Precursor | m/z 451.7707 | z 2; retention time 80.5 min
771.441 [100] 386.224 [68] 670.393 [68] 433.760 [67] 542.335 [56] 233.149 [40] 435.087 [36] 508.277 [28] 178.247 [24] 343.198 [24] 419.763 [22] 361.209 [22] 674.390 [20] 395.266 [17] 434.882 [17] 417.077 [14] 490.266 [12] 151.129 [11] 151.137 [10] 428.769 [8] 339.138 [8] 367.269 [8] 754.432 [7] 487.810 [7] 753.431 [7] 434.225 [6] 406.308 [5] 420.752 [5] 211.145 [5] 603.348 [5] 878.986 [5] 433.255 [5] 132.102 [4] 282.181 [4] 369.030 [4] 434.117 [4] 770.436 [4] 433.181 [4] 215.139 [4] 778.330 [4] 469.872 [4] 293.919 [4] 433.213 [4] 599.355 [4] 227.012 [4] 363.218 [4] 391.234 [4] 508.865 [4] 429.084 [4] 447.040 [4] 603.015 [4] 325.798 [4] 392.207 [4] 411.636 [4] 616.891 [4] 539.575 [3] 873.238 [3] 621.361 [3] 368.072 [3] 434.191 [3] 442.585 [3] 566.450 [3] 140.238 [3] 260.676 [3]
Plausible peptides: {"LPALFGATL": "98%"}
Modifications: none
Elemental formula: C44H71N9O11
Monoisotopic mass: 901.5273 Da
Error: -0.5 ppm
Matched intensity: 50%
Cleavages seen: 7 of 8
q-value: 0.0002
Source protein: E3 ubiquitin-protein ligase RNF167 (RNF167, Q9H6Y7)
Protein's organism: Homo sapiens
Measured neutral mass: 901.527 Da
Residues whose order the peaks leave open: L1-P2
Labelled peaks: 771.441 -> b8; 670.393 -> b7; 542.335 -> b5; 233.149 -> y2; 508.277 -> y5; 343.198 -> y4-H2O; 361.209 -> y4; 674.390 -> y7-H2O; 395.266 -> b4; 490.266 -> y5-H2O; 367.269 -> a4; 753.431 -> b8-H2O; 211.145 -> b2; 603.348 -> y6-H2O; 132.102 -> y1; 282.181 -> b3; 215.139 -> y2-H2O; 599.355 -> b6; 621.361 -> y6

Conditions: Organism: Homo sapiens. Conditions of this sample: material: CD34-enriched hematopoietic progenitor cells from mobilized blood; clinical group: benign (no hematological malignancy); extract: HLA class I peptides (W6/32 immunoaffinity); method: nano-LC-MS/MS, Orbitrap Fusion Lumos, CID, positive. The experiment did not involve protease digestion of the sample. Ions fragmented via CID.